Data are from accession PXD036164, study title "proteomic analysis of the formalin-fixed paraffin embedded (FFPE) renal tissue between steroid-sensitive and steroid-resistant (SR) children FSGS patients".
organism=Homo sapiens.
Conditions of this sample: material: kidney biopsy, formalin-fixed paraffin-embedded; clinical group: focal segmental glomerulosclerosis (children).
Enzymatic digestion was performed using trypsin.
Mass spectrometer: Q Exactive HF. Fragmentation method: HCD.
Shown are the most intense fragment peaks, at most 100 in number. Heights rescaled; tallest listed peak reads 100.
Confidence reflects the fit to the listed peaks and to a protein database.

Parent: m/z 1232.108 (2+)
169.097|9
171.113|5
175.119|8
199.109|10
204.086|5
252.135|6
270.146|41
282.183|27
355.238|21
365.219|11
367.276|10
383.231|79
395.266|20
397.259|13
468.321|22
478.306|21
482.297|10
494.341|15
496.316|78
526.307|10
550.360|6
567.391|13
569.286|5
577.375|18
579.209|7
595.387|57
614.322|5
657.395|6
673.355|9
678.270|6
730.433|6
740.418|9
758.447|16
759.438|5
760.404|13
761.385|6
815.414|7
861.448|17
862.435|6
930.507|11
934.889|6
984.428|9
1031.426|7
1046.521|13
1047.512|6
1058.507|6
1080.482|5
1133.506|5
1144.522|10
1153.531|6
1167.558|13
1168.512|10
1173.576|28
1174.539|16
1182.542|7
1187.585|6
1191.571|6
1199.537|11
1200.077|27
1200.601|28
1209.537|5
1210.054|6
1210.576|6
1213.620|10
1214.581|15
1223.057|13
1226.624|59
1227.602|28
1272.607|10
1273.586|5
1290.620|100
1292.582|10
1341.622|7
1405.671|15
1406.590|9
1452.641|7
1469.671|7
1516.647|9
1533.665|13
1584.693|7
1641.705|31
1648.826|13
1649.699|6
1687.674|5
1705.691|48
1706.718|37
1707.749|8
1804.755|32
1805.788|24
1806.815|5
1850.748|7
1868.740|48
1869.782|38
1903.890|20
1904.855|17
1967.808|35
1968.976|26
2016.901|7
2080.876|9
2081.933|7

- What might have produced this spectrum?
  1) TPALIVYGDQDPM(+15.99)GQTSFEHLK (0.99)

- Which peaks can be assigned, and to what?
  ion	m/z
y3	397.259
y4	526.307
y5	673.355
y6	760.404
y7	861.448
y9	1046.521
y11	1290.620
y17++	984.428
b2	199.109
b3	270.146
b4	383.231
b5	496.316
b6	595.387
b7	758.447
b9	930.507
b11	1173.576
y11-CH4SO	1226.624
y11-H2O	1272.607
y11-NH3	1273.586
y13-NH3	1516.647
y17-CH4SO	1903.890
b3-H2O	252.135
b4-H2O	365.219
b5-H2O	478.306
b6-H2O	577.375
a2	171.113
a4	355.238
a5	468.321
a6	567.391
internal PAL	282.183
internal PALI	395.266

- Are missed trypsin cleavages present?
  None.

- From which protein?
  Putative protein-lysine deacylase ABHD14B (ABHD14B, Q96IU4), residues 152 to 173.

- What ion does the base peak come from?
  m/z 1290.620 is assigned as y11, that is, the last 11 residues (PMGQTSFEHLK), charge 1+.